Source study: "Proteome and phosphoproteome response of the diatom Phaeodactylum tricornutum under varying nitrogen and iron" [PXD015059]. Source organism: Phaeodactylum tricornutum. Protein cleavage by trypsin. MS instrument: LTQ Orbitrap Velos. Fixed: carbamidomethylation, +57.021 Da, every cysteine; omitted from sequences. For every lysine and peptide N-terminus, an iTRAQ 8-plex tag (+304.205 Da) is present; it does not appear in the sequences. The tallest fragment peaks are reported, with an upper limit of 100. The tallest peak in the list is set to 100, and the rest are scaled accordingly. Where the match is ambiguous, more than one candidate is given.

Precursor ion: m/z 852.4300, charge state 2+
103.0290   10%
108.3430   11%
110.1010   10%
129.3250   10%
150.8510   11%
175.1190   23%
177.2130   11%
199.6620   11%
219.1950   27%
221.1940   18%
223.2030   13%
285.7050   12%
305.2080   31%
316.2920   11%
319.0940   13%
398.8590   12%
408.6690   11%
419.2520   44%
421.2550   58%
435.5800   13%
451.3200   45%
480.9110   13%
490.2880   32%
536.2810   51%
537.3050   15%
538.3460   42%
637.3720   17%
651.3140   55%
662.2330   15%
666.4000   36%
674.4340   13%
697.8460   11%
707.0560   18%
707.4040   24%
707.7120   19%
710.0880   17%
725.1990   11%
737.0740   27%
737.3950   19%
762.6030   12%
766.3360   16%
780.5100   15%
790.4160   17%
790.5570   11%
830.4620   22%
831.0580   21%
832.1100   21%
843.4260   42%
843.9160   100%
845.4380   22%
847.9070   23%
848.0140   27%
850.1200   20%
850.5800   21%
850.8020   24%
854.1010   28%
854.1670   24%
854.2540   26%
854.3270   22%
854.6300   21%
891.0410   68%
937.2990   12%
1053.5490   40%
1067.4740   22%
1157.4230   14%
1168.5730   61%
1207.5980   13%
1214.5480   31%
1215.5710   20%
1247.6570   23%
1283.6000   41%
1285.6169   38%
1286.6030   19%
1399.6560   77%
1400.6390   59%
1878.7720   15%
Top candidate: NAFTSIDDDFVR [secure]
Modifications: only the fixed ones; Elemental formula: C68[13C]7H114N19[15N]O25; Intensity explained: 34%; Bond coverage: 8 of 11; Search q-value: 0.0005; Species: Phaeodactylum tricornutum; Precursor neutral mass: 1702.845 Da; Order taken from the database: T4-I6, F10-V11
Peak identities: 175.1190 [y1] | 421.2550 [y3] | 536.2810 [y4] | 651.3140 [y5] | 766.3360 [y6] | 1214.5480 [y10] | 1285.6169 [y11] | 419.2520 [b1] | 490.2880 [b2] | 637.3720 [b3] | 1053.5490 [b7] | 1168.5730 [b8] | 1283.6000 [b9] | 843.4260 [prec-18^2] | 843.9160 [prec-17^2]